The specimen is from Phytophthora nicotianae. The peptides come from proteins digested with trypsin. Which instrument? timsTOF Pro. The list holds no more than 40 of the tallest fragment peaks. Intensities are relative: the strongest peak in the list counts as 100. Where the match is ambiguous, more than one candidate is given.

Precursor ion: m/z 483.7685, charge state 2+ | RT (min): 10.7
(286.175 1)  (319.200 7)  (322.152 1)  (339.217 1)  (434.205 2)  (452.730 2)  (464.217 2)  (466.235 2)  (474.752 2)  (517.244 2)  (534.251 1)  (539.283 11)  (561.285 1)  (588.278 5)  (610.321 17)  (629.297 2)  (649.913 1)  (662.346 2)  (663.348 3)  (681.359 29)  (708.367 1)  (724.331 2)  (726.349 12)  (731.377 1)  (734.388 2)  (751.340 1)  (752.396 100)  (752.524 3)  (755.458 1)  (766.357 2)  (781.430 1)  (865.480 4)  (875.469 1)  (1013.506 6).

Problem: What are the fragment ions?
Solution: [(319.200, "y3"), (539.283, "y5"), (610.321, "y6"), (681.359, "y7"), (752.396, "y8"), (865.480, "y9"), (286.175, "b3"), (663.348, "y7-H2O"), (734.388, "y8-H2O"), (731.377, "b8-H2O")]

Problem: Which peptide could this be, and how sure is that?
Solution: TLAAAGYTAK
Posterior probability: 0.99
Competing matches: -

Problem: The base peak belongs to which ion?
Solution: The ion observed at m/z 752.396 is y8. It represents the last 8 residues (AAAGYTAK), charge 1+.

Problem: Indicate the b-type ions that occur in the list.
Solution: b3.